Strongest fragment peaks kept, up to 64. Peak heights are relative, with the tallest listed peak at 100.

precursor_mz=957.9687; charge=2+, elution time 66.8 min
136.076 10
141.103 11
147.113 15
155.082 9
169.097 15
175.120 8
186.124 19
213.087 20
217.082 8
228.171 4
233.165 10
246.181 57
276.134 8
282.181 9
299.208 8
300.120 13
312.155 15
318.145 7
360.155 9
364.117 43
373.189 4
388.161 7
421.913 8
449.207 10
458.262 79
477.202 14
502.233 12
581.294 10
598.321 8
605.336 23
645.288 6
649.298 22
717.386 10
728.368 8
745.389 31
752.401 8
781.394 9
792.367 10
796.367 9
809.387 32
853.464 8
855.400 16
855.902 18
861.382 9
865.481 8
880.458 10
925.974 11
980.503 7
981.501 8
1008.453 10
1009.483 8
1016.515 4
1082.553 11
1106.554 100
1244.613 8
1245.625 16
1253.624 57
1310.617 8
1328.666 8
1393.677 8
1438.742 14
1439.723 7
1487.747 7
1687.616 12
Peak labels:
- y1+ +K, 147.11
- y2+ +V, 246.18
- y4+ +PD, 458.26
- y5+ +F, 605.34
- y7+ +FQ, 880.46
- y9+ +PE, 1106.55
- y10+ +F, 1253.62
- y11+ +K[+57.0215], 1438.74
- b2+ +TD, 217.08
- b3+ +M[+15.9949], 364.12
- b4+ +L, 477.20
- b6+ +K[+57.0215]F, 809.39
- b10+, 1310.62
- y2-H2O+, 228.17
- b3-CH4SO+, 300.12
- b5-CH4SO+, 598.32
- b5-NH3+, 645.29
- b6-CH4SO+, 745.39
- b6-NH3+, 792.37
- b11-CH4SO+, 1393.68
- a4+, 449.21
- a6+, 781.39
- precursor-CH4SO++, 925.97
- int. PD, 213.09
- int. FQ, 276.13
- int. LK[+57.0215], 299.21
- int. PDV, 312.16
- int. FPD, 360.16
- int. QFP, 373.19
- int. PEFQ, 502.23
- int. PEFQF, 649.30
Possible identities:
  TDM[+15.9949]LK[+57.0215]FPEFQFPDVK (confidence 90%)
Chemical formula: C89H131N19O26S
Calculated monoisotopic mass: 1913.9233 Da
Error: -0.3 ppm
Matched intensity: 67%
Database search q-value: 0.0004
Protein: ATP synthase-coupling factor 6, mitochondrial (ATPsynCF6, Q24407)
Measured neutral mass: 1913.923 Da
Residues the ladder does not order: T1-D2, P7-E8, F9-Q10, P12-D13

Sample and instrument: Source species: Drosophila melanogaster. The sample: material: flight muscle. The protein sample was treated with trypsin for digestion. Spectra were acquired by HCD fragmentation; the instrument was Q Exactive HF.